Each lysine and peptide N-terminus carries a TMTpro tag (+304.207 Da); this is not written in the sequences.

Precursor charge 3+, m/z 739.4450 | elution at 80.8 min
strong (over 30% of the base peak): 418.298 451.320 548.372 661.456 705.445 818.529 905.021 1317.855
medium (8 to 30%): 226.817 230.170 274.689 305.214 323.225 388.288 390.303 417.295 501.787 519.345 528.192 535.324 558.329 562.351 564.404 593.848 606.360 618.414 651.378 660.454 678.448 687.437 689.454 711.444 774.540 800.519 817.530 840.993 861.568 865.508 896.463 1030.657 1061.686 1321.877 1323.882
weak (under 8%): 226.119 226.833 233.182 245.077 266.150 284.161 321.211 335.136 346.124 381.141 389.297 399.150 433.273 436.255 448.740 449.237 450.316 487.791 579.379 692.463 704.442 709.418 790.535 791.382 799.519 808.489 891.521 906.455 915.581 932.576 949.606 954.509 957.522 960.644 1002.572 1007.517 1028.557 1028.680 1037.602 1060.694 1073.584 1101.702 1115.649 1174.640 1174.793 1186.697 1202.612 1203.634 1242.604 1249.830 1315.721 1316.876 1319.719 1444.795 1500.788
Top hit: VYAAVGHLAPQILQK
Match confidence: 0.90
Modifications: only the fixed ones
Theoretical neutral mass: 2215.3338 Da
Precursor mass error: -9.3 ppm
Cleavages seen: 9 of 14
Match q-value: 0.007
Species: Bdellovibrio bacteriovorus
Precursor neutral mass: 2215.313 Da
Residues the ladder does not order: V1-A4, P10-I12
Marked peaks: [(451.320, "y1"), (305.214, "tag ion"), (865.508, "b6"), (501.787, "b7(2+)"), (1030.657, "y6"), (562.351, "y2-NH3"), (558.329, "b8(2+)"), (593.848, "b9(2+)"), (692.463, "y3"), (579.379, "y2"), (709.418, "b4"), (808.489, "b5"), (1002.572, "b7"), (1186.697, "b9"), (1101.702, "y7"), (1115.649, "b8")]

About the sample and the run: The peptides come from proteins digested with trypsin. MS/MS acquired on Orbitrap Fusion Lumos.